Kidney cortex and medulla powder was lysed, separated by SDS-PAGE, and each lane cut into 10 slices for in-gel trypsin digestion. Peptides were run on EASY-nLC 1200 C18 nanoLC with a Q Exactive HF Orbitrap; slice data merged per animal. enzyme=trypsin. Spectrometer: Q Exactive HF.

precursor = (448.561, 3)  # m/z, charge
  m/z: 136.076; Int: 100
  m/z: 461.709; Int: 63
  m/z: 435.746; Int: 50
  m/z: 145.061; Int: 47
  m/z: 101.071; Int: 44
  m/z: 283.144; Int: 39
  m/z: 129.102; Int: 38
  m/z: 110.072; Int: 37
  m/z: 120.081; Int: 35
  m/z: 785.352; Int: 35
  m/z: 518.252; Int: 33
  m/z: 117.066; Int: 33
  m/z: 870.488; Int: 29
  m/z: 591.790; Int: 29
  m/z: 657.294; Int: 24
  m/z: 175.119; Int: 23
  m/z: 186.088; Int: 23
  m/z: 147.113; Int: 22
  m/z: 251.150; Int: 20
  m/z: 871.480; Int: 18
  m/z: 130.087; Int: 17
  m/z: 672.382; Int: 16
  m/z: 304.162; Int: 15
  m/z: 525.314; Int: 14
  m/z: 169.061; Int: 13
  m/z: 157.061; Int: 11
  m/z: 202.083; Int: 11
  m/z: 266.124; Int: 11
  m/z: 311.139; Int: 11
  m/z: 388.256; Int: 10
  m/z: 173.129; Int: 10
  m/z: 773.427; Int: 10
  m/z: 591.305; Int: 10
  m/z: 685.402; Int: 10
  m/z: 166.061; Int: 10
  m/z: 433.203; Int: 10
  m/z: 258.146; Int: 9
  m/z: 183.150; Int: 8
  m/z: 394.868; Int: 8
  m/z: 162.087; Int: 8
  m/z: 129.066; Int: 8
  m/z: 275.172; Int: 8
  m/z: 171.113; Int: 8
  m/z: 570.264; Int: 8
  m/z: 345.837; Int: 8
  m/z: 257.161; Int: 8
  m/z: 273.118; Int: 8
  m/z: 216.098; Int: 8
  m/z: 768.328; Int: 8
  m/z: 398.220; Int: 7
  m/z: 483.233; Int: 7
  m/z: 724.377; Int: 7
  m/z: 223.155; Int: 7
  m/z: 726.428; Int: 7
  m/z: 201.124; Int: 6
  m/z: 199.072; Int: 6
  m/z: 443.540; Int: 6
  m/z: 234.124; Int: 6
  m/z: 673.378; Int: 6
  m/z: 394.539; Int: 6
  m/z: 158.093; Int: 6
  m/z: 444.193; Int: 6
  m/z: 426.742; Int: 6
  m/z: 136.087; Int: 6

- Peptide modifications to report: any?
  No, none to report.

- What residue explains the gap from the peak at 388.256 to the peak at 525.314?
  Observed 137.058, residue mass 137.059, matched to histidine (H).

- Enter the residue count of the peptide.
  Length: 12 residues.

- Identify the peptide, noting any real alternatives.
  1. SGQSNPTFHLQK - firm, 99%

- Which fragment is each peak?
  y1 147.113
y2 275.172
y3 388.256
y4 525.314
y5 672.382
y6 773.427
y7 870.488
y7²⁺ 435.746
b2 145.061
b3 273.118
y1-H2O 129.102
y1-NH3 130.087
y2-H2O 257.161
y2-NH3 258.146
y7-H2O²⁺ 426.742
y10-H2O²⁺ 591.305
a2 117.066
internal FHL 398.220
internal PTFH 483.233
internal PTFHLQ 724.377
immonium Q 101.071
immonium H 110.072
immonium F 120.081
Likely also present: YFLHQSHEER, 3+, precursor 449.21. Ions: y1 175.119, y2 304.162, b2 311.139, y3 433.203, y4 570.264, y5 657.294, y6 785.352